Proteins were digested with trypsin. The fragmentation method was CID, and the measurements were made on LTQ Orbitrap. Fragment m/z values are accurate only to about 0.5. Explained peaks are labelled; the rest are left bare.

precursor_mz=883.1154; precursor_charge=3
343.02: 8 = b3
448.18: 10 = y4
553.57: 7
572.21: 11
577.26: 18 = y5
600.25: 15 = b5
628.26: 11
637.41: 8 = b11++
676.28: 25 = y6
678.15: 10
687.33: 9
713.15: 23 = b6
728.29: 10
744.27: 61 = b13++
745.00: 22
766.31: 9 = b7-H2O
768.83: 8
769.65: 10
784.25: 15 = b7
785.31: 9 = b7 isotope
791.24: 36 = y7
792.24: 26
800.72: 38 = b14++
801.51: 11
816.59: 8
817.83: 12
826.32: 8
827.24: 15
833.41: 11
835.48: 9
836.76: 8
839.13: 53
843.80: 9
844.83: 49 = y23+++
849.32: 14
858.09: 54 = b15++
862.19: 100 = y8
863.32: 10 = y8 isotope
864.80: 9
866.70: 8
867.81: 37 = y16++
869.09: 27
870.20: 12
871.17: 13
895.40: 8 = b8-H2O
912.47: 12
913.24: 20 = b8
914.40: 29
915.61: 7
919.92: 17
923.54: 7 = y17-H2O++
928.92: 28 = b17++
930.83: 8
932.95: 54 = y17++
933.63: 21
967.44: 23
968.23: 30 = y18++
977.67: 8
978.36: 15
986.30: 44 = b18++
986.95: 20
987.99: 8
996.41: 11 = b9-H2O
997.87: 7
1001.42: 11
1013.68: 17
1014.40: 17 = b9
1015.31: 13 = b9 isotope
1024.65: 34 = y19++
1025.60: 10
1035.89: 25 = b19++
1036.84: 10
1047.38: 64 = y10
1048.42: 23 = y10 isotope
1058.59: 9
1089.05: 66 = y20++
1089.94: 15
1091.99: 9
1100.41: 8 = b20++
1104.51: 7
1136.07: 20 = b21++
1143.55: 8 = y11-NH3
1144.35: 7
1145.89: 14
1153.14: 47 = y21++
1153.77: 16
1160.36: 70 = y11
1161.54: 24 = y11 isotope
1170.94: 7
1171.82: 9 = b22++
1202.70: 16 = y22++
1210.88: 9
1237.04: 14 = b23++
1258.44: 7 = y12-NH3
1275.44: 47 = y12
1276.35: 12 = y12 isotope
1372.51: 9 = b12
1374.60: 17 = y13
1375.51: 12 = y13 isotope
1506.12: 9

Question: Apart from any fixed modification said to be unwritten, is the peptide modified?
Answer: No modifications to list.

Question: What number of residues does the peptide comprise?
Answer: Length: 24 residues.

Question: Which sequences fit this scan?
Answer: DQVKEIAETKMVDLNAADVEAAMR, probability 0.99

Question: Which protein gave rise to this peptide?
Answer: Large ribosomal subunit protein uL11 (rplK, A0A2T5IJA7), residues 103 to 126.

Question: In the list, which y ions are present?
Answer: y4, y5, y6, y7, y8, y10, y11, y12, y13, y16, y17, y18, y19, y20, y21, y22 and y23.

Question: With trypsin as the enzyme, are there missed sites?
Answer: 2 altogether: after K4 and K10.

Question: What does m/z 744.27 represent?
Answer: m/z 744.27, ion b13++, the first 13 residues (DQVKEIAETKMVD), charge 2+.